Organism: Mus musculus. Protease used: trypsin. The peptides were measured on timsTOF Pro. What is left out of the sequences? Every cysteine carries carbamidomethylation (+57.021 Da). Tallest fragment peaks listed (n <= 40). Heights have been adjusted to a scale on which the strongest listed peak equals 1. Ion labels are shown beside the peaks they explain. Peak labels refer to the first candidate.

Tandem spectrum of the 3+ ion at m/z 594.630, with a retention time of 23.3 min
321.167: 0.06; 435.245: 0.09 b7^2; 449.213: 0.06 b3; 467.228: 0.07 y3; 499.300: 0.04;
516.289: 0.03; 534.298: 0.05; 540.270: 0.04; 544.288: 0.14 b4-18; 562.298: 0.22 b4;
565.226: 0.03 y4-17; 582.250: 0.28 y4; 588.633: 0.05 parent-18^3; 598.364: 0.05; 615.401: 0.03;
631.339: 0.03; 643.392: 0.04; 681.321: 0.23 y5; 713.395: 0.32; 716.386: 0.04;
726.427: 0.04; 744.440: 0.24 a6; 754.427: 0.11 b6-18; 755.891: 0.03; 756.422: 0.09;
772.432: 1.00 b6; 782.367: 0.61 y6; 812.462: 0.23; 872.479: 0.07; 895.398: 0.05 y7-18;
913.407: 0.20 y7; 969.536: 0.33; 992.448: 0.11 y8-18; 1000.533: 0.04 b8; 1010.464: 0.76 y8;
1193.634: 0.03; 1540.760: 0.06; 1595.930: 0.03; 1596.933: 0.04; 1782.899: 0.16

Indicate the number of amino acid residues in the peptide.
Its length is 14 residues.

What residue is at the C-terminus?
R, arginine.

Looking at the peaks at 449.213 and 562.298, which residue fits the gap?
Delta = 113.085; match: leucine or isoleucine (L/I) (residue mass 113.084).

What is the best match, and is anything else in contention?
EYRIPLPMTVDEYR
Chance of being right: 90%
Likely interfering peptide: RTGAIVDVPVGEELLGR (3+, m/z 594.34): b5 499.300, b6 598.364, b7 713.395, b8 812.462, y8 872.479, y9 969.536